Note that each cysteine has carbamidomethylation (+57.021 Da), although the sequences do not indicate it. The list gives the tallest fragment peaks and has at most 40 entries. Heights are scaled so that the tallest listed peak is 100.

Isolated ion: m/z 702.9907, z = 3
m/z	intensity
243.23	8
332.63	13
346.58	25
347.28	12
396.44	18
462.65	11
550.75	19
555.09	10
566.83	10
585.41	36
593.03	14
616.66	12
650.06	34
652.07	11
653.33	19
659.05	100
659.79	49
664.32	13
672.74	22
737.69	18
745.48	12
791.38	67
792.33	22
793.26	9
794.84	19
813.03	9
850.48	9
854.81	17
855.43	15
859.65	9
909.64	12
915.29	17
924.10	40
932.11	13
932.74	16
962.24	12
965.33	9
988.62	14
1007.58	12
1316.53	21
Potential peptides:
#1 [+27.9949]-RPCLHVPACKDPEEEEL, 75%
Annotated peaks:
659.05,y11^2
791.38,b6
659.79,b16^3
924.10,b15^2
650.06,y11-H2O^2
346.58,b5^2
672.74,b11-H2O^2
792.33,b6 iso1
1316.53,y11
794.84,b13^2
396.44,b6^2
988.62,b16^2 or y8
664.32,a5
745.48,y6
962.24,y16^2
616.66,b15^3
555.09,b4
859.65,b14^2
850.48,b14-H2O^2

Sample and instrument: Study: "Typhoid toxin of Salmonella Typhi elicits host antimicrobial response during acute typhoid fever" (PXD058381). Biological source: Homo sapiens. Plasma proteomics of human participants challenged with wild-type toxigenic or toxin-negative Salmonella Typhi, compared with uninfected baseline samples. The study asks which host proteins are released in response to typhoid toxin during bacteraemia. The sample: material: blood plasma, immunodepleted of 14 abundant proteins. The proteins were cleaved with trypsin. The peptide ions were fragmented by CID; the mass spectrometer was LTQ Orbitrap Elite. Fragment tolerance: 0.5 m/z.